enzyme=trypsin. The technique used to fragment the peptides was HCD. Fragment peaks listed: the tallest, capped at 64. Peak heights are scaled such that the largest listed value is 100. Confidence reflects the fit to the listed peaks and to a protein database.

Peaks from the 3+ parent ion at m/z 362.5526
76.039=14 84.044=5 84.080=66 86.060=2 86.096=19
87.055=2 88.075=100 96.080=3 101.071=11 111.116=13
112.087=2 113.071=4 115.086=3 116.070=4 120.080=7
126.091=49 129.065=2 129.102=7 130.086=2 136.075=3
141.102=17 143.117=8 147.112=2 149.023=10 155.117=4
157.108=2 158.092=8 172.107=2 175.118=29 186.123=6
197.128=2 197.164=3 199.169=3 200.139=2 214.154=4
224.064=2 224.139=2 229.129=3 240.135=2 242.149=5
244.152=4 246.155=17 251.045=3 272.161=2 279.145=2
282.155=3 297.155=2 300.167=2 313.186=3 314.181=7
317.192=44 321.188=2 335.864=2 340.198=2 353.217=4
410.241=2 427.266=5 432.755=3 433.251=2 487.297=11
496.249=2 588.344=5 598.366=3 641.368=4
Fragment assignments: y1 = 175.118 | y2 = 246.155 | y3 = 317.192 | y5 = 487.297 | y5²⁺ = 244.152 | b3 = 314.181 | y1-H2O = 157.108 | y2-NH3 = 229.129 | y3-NH3 = 300.167 | b3-NH3 = 297.155 | a1 = 101.071 | a2 = 158.092 | internal-AVA = 242.149 | internal-AVAA = 313.186 | Imm-Q-NH3 = 84.044 | Imm-K-NH3 = 84.080 | Imm-L/I = 86.096 | Imm-R-NH3 = 112.087
Ranking:
- QGKTALAVAAR	0.30
- (cam)-ALQKLQATR	0.15
- other	0.55
Neutral mass: 1084.636 Da